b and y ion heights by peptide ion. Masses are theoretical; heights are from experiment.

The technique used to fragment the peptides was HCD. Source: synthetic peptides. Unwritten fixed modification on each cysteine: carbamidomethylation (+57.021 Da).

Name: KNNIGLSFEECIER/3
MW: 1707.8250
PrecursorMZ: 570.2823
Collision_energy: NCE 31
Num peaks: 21
175.119 28 y1
264.150 2 b5++
289.142 8 y4++
304.162 31 y2
357.188 5 b3
364.208 7 b7++
417.246 31 y3
470.272 12 b4
491.719 2 y7++
527.294 26 b5
577.276 67 y4
640.378 29 b6
676.829 1 y11++
706.319 100 y5
727.410 27 b7
733.851 8 y12++
835.361 85 y6
874.478 12 b8
982.430 26 y7
1003.521 7 b9
1069.462 18 y8

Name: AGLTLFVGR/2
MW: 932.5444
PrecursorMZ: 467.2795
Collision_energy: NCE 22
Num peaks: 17
129.066 3 b2
175.119 2 y1
232.140 17 y2
242.150 29 b3
296.184 1 y5++
331.209 21 y3
343.198 29 b4
346.708 9 y6++
403.250 18 y7++
456.282 16 b5
478.277 100 y4
591.361 70 y5
603.350 4 b6
692.409 94 y6
702.419 3 b7
805.493 5 y7
862.515 7 y8

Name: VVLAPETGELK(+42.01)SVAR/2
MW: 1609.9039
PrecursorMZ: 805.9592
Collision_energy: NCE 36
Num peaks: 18
175.119 6 y1
199.144 61 b2
246.156 3 y2
312.228 28 b3
345.224 2 y3
383.265 2 b4
432.257 9 y4
602.362 9 y5
614.830 10 y11++
650.349 1 y12++
715.446 13 y6
844.489 5 y7
901.510 19 y8
1002.558 37 y9
1131.600 16 y10
1228.653 100 y11
1299.690 15 y12
1412.774 10 y13

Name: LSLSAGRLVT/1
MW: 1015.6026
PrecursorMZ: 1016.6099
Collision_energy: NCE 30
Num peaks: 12
201.123 6 b2
401.239 11 b4
472.277 8 b5
488.319 6 y4
545.341 8 y5
616.378 12 y6
685.399 79 b7
703.410 10 y7
798.483 29 b8
816.494 8 y8
897.552 100 b9
903.526 6 y9

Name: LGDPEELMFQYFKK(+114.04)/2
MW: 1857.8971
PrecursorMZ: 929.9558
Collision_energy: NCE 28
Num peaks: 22
261.156 30 y1
286.140 9 b3
389.251 35 y2
512.235 10 b5
536.319 24 y3
641.278 27 b6
699.382 28 y4
754.362 25 b7
787.390 100 y11++
827.441 20 y5
844.903 12 y12++
885.402 23 b8
974.509 50 y6
1032.471 11 b9
1105.550 53 y7
1160.529 7 b10
1218.634 32 y8
1323.593 7 b11
1347.677 18 y9
1470.661 5 b12
1476.719 5 y10
1573.772 7 y11